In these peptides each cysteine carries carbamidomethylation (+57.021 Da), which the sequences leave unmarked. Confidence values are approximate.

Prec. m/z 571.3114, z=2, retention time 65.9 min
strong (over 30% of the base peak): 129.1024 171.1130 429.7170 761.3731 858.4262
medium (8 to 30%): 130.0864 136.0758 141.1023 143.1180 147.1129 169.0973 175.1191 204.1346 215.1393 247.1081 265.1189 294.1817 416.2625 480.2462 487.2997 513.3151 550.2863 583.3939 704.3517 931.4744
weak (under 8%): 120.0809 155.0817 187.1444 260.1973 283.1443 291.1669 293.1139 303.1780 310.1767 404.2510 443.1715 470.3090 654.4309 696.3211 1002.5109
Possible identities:
1. VALPGGCAIGAR (very strong)
Mods: only the fixed ones
Monoisotopic mass: 1140.6074 Da
Explained intensity: 54%
Source protein: UDP-N-acetylglucosamine 1-carboxyvinyltransferase (murA, Q8RIQ1)
Neutral mass: 1140.608 Da
Matched peaks: 858.4262 y9; 429.7170 y9²⁺; 171.1130 b2; 761.3731 y8; 143.1180 a2; 704.3517 y7; 175.1191 y1; 487.2997 y5; 416.2625 y4; 155.0817 int(PG); 303.1780 y3; 443.1715 int(PGGCA)

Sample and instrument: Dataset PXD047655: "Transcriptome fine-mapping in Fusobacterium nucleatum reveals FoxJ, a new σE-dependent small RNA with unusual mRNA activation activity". The sample comes from Fusobacterium nucleatum subsp. nucleatum ATCC 23726. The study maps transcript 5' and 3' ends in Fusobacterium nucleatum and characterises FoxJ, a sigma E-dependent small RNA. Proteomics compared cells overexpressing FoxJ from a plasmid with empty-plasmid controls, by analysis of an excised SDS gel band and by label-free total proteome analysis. The protease used was trypsin. Instrument: Orbitrap Fusion, HCD.